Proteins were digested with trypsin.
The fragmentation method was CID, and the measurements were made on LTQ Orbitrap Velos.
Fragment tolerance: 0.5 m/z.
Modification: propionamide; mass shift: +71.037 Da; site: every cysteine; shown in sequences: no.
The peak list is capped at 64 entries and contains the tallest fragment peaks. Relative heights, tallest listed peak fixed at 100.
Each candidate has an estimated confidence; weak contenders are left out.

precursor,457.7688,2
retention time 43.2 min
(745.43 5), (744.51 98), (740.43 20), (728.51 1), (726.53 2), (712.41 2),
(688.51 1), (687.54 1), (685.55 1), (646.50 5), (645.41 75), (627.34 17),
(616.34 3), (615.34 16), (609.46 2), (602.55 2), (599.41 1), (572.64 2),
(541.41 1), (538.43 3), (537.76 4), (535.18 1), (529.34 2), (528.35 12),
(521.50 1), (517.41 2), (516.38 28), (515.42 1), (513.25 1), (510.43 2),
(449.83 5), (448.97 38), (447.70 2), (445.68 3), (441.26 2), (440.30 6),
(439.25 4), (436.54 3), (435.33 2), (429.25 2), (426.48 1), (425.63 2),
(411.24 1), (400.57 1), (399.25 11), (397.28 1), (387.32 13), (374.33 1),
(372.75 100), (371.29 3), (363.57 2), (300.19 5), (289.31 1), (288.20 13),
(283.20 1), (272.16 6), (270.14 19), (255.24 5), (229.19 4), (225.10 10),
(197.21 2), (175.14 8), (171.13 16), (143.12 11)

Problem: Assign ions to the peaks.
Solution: 175.14 y1 +R, 288.20 y2 +I, 387.32 y3 +V, 516.38 y4 +E, 645.41 y5 +E, 744.51 y6 +V, 372.75 y6++, 429.25 y7++ +I, 171.13 b2 +GI, 270.14 b3 +V, 399.25 b4 +E, 528.35 b5 +E, 627.34 b6 +V, 740.43 b7 +I, 143.12 a2, 371.29 a4, 448.97 parent-H2O++, 517.41 y4 iso1, 529.34 b5 iso1, 646.50 y5 iso1, 745.43 y6 iso1

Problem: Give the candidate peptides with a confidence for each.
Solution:
* GIVEEVIR - 0.99

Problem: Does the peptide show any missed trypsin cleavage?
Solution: Count: 0.

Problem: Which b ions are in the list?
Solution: b2, b3, b4, b5, b6 and b7.

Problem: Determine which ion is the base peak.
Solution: m/z 372.75 is due to y6++, that is, the last 6 residues (VEEVIR), charge 2+.